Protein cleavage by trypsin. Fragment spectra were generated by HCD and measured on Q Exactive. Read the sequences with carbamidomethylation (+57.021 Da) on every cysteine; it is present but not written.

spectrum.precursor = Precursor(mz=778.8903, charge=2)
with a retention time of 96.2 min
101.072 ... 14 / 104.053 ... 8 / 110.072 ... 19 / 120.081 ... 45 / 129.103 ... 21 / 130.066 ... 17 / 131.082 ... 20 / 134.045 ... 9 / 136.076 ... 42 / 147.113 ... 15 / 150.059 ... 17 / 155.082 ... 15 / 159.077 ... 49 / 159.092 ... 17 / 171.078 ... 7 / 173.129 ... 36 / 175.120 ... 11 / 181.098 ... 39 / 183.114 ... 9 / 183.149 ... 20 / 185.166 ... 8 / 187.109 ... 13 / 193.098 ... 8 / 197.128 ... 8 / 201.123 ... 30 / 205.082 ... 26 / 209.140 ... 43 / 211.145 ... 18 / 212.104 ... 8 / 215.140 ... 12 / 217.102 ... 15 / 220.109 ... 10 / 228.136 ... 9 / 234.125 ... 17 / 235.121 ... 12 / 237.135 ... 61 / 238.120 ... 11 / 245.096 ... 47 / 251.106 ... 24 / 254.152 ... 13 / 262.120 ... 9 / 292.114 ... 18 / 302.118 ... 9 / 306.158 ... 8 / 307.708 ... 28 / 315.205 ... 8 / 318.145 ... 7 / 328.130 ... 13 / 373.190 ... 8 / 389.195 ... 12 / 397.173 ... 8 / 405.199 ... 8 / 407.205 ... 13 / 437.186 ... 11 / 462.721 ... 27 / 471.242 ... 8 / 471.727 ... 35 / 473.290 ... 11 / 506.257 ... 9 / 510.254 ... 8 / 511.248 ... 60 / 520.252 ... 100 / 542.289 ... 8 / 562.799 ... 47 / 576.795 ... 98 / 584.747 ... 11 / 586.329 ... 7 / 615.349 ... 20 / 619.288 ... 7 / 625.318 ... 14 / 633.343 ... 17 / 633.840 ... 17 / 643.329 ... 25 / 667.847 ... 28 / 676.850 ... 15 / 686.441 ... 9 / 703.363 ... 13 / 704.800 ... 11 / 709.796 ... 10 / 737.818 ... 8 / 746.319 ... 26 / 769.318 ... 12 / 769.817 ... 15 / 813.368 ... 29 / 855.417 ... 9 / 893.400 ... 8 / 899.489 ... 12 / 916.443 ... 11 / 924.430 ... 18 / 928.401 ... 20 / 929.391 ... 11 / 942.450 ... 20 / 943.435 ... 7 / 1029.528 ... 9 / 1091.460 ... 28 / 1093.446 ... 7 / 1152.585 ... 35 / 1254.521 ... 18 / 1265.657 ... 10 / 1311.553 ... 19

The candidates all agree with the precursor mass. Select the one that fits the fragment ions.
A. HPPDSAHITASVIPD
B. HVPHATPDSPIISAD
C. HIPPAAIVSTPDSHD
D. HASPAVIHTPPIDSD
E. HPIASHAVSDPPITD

Choice B, HVPHATPDSPIISAD. Count of matched b and y ions: 3 for A, 17 for B, 1 for C, 1 for D and 4 for E.

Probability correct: 99%
Fragment assignments: 110.072 (immonium H); 134.045 (y1); 205.082 (y2); 209.140 (a2); 237.135 (b2); 292.114 (y3); 306.158 (int. PHA); 397.173 (int. PDSP); 405.199 (y4); 407.205 (int. PHAT); 462.721 (b9-H2O²⁺); 471.242 (b4); 471.727 (b9²⁺); 510.254 (int. PDSPI); 511.248 (b10-H2O²⁺); 520.252 (b10²⁺); 542.289 (b5); 576.795 (b11²⁺); 619.288 (int. PHATPD); 625.318 (b6-H2O); 633.343 (b12²⁺); 633.840 (b12²⁺ isotope); 643.329 (b6); 667.847 (b13-H2O²⁺); 676.850 (b13²⁺); 703.363 (b14-H2O²⁺); 855.417 (b8); 924.430 (b9-H2O); 942.450 (b9); 1152.585 (b11); 1265.657 (b12)